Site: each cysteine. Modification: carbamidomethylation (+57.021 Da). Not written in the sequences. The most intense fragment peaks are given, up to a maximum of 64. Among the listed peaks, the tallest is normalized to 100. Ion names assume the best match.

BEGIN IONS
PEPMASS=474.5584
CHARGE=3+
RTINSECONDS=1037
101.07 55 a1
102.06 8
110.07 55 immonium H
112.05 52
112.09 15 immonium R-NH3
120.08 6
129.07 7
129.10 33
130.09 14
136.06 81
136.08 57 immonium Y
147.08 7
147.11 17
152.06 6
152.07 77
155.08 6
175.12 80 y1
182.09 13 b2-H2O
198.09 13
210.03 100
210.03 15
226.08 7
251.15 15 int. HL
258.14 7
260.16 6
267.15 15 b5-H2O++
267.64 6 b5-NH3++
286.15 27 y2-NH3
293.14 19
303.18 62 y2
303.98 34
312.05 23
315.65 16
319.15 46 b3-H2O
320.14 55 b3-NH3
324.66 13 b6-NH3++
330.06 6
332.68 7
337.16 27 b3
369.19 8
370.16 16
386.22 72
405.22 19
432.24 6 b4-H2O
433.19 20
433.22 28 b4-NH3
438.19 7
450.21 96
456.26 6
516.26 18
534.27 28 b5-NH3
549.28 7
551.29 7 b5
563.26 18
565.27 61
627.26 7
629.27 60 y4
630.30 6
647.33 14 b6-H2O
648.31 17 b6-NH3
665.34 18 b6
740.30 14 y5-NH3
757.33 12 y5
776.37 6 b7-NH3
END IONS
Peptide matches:
* QAHLTNQYM[+31.9898]QR	fairly confident, 85%
Chemical formula: C58H92N20O20S
Monoisotopic mass: 1420.6517 Da
Mass error: +1.1 ppm
Bonds covered: 6 of 10
Measured neutral mass: 1420.653 Da
Order not fixed by the main ion series: Q1-H3, L4-T5, Y8-M9

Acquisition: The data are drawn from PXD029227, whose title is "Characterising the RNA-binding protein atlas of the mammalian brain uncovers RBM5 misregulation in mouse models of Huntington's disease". The sample under study is from Mus musculus. Sample details: material: brain hemisphere dissociated cells; genotype: wild type (R6/2 littermate); treatment: UV cross-linked (254 nm); extract: oligo(dT) pull-down of RNA-bound peptides; method: Q Exactive HF, C18 nanoLC, DDA. Enzyme: trypsin. Fragmentation mode: HCD.